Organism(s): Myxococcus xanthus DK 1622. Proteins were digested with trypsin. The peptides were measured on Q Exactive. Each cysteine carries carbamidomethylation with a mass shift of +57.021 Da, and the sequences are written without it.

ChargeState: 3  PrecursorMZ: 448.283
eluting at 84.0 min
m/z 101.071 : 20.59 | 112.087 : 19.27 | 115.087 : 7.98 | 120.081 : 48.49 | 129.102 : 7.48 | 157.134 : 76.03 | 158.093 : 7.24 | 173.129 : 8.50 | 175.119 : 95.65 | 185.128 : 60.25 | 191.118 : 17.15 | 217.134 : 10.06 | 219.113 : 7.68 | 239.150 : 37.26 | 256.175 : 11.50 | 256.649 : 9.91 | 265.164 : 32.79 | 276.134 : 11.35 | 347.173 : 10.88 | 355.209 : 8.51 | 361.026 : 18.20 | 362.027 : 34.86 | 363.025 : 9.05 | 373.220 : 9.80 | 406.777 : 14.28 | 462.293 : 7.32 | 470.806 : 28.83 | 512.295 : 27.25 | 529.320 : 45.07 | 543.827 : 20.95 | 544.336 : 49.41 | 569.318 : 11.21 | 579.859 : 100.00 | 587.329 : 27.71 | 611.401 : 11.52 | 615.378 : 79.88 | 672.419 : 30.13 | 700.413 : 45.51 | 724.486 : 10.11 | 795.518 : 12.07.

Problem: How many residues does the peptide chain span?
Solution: The peptide is 12 residues long.

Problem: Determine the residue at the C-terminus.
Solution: Arginine (R)

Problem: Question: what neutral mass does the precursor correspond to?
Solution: 1341.827 Da, from (m/z − 1.00728) × 3.

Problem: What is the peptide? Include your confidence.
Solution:
#1 LAAFQALALLRR, 0.99

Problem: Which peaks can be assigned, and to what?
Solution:
| m/z | ion |
|---|---|
| 175.12 | y_1 +R |
| 406.78 | y_7 2+ |
| 470.81 | y_8 2+ +Q |
| 544.34 | y_9 2+ +F |
| 579.86 | y_10 2+ +A |
| 615.38 | y_11 2+ +A |
| 185.13 | b_2 +LA |
| 158.09 | y_1-NH3 |
| 611.40 | y_5-NH3 |
| 724.49 | y_6-NH3 |
| 795.52 | y_7-NH3 |
| 462.29 | y_8-NH3 2+ |
| 157.13 | a_2 |
| 191.12 | int. AF-CO |
| 219.11 | int. AF |
| 276.13 | int. FQ |
| 347.17 | int. AFQ |
| 101.07 | imm Q |
| 112.09 | imm R-NH3 |
| 120.08 | imm F |

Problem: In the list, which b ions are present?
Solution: b2.